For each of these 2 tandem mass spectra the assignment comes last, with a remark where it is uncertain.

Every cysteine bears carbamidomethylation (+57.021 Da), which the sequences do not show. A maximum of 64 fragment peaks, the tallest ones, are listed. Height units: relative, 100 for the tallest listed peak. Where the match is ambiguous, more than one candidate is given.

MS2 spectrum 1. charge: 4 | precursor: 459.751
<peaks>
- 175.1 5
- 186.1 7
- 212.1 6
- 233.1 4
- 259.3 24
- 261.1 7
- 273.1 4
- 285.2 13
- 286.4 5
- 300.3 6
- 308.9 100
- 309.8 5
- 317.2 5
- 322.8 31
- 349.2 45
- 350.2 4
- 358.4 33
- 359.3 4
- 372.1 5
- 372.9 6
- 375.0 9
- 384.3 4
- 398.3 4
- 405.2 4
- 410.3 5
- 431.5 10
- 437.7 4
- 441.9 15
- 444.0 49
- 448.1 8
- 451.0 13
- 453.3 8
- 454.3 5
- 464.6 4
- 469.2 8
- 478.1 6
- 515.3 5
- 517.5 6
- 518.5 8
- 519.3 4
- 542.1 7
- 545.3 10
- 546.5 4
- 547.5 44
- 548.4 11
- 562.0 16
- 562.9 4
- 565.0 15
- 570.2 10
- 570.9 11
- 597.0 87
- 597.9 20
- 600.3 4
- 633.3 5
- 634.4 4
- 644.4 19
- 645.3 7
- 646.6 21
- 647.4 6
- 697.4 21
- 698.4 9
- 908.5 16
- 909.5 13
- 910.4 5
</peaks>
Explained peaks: 175.1: y1 +R, 469.2: y3 +M(ox)F, 600.3: y4 +M, 697.4: y5 +P, 349.2: y5^2, 908.5: y7 +PN, 547.5: y9^2 +GK, 597.0: y10^2 +V, 646.6: y11^2 +V, 431.5: y11^3, 285.2: b2 +RK, 545.3: b4 +PY, 273.1: b4^2, 644.4: b5 +V, 322.8: b5^2, 570.2: b10^2, 546.5: b4 13C, 645.3: b5 13C, 698.4: y5 13C
Assignment: RKPYVVGKPNPMM(ox)FR 0.60; else RKPYVVGKPNPM(ox)MFR 0.40
These differ only in where the modification sits.

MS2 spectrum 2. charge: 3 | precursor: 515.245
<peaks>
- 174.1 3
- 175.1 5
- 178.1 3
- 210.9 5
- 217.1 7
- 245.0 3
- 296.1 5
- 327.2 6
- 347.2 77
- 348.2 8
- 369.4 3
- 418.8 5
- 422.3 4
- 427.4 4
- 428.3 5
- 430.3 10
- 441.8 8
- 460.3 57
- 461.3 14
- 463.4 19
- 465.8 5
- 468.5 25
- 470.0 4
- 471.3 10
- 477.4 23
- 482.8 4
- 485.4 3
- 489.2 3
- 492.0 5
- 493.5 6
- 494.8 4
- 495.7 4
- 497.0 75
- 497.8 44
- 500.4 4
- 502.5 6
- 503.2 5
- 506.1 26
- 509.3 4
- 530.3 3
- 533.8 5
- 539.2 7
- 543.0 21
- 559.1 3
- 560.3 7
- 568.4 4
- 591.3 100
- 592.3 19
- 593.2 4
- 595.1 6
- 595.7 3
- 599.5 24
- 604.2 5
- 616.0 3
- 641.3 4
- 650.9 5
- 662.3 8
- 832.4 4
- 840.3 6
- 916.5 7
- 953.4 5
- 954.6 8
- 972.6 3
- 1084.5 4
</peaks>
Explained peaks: 175.1: y1 +R, 347.2: y3 +GD, 460.3: y4 +I, 591.3: y5 +M, 662.3: y6 +A, 616.0: y11^2, 441.8: b8^2, 953.4: b9 +A, 477.4: b9^2, 1084.5: b10 +M, 543.0: b10^2, 599.5: b11^2 +I, 430.3: y8-H2O^2, 468.5: b9-H2O^2, 461.3: y4 13C, 592.3: y5 13C
Assignment: IEAHSENTAMIGDR 0.99
Bonds covered: 6 of 13

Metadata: The sample was sourced from Cutibacterium granulosum DSM 20700. Protein digestion was performed with trypsin. Fragmentation was carried out by CID, with Orbitrap Fusion Lumos as the instrument. The fragment scans are low resolution (about ±0.5 m/z).